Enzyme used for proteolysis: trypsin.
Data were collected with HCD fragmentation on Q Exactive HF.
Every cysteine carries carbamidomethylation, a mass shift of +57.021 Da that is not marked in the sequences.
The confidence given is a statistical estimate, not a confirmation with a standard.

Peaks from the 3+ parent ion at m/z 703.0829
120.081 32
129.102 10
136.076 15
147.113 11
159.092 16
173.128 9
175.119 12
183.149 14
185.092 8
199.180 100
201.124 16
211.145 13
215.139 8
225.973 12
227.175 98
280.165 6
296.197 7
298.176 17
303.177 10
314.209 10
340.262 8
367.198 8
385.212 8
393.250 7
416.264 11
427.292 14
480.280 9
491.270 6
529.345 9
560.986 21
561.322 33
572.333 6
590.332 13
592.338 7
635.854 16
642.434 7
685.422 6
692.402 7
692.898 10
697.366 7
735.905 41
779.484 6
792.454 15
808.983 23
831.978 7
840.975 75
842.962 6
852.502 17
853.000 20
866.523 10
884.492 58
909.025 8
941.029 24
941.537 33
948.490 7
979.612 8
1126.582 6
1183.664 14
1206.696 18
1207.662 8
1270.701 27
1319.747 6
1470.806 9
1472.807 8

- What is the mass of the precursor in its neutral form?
  Computed: 2106.227 Da. Method: (m/z − 1.00728) × 3.

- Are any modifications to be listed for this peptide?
  Reportable modification: yes; oxidation on M11.

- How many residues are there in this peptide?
  20 residues.

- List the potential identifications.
  LLISPLSISGM[+15.9949]LSHLLLGAR - very high, 99%

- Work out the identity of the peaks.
  - 173.128: int IS-28
- 175.119: y1
- 183.149: int PL-28
- 185.092: int SP
- 199.180: a2
- 201.124: int IS
- 211.145: int PL
- 227.175: b2
- 280.165: int ISP-18
- 296.197: int LIS-18
- 298.176: int ISP
- 303.177: y3
- 314.209: int LIS
- 340.262: b3
- 385.212: int SPLS
- 416.264: y4
- 427.292: b4
- 529.345: y5
- 592.338: y11^2+
- 635.854: y12^2+
- 642.434: y6
- 692.402: y13^2+
- 692.898: y13^2+ 13C
- 735.905: y14^2+
- 779.484: y7
- 792.454: y15^2+
- 808.983: y16-64^2+
- 831.978: y16-18^2+
- 840.975: y16^2+
- 852.502: y17-64^2+
- 853.000: y17-64^2+ 13C
- 866.523: y8
- 884.492: y17^2+
- 941.029: y18^2+
- 941.537: y18^2+ 13C
- 979.612: y9
- 1183.664: y11
- 1206.696: y12-64
- 1270.701: y12
- 1470.806: y14

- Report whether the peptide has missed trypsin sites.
  No, none.

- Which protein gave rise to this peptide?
  C1 inhibitor isoform 2 (serping1, A0A2U9BPJ8), residues 262 to 281 (other genes whose proteins hold it: 1).

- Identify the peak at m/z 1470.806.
  m/z 1470.806 is due to y14, that is, the last 14 residues (SISGMLSHLLLGAR), charge 1+.